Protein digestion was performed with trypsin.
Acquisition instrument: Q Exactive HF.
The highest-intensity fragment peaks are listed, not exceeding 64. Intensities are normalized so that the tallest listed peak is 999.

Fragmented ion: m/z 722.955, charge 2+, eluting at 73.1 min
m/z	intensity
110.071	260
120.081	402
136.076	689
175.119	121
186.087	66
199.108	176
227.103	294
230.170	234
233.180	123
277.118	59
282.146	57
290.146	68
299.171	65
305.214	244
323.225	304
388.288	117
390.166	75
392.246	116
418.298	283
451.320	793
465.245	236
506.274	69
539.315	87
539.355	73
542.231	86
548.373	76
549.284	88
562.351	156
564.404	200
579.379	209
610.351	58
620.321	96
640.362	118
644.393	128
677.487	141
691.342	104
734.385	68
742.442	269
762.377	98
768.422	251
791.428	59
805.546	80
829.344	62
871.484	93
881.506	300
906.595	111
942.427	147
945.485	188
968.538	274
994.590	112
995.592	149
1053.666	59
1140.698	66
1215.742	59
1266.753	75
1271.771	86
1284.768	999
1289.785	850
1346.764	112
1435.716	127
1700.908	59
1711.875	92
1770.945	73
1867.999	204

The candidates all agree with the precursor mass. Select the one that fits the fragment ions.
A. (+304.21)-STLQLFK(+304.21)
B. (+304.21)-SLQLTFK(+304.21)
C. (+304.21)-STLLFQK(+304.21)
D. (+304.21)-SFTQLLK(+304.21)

Best fit: D
Counting the matched b and y ions gives 4 for A, 4 for B, 5 for C and 12 for D.

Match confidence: high, 99%
Peaks accounted for:
120.081	F immonium
305.214	tag ion
392.246	b1
451.320	y1
539.315	b2
564.404	y2
640.362	b3
677.487	y3
768.422	b4
805.546	y4
881.506	b5
906.595	y5
994.590	b6
1053.666	y6